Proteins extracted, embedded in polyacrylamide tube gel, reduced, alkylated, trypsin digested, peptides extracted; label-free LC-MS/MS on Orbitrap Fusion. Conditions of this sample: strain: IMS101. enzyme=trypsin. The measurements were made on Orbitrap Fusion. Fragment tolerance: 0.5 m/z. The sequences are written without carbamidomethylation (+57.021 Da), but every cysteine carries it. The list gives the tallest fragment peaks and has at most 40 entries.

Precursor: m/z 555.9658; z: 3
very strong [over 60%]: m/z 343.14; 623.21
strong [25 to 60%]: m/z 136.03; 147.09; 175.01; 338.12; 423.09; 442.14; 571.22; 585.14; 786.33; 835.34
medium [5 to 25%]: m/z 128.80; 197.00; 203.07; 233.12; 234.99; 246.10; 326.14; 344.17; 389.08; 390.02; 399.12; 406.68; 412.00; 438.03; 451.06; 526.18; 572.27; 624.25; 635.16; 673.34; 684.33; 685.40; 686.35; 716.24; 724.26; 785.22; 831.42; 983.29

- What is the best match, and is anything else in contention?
  SLHLGDPDFLEVPVK
Reliability: firm
Runners-up: none found

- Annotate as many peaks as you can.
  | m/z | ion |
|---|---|
| 147.09 | y1 |
| 246.10 | y2 |
| 326.14 | y3-NH3 |
| 338.12 | b3 |
| 343.14 | y3 |
| 442.14 | y4 |
| 451.06 | b4 |
| 571.22 | y5 |
| 572.27 | y5 iso1 |
| 623.21 | b6 |
| 624.25 | b6 iso1 |
| 684.33 | y6 |
| 724.26 | y13-H2O++ |
| 831.42 | y7 |
| 835.34 | b8 |

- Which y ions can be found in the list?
  y1, y2, y3, y4, y5, y6 and y7.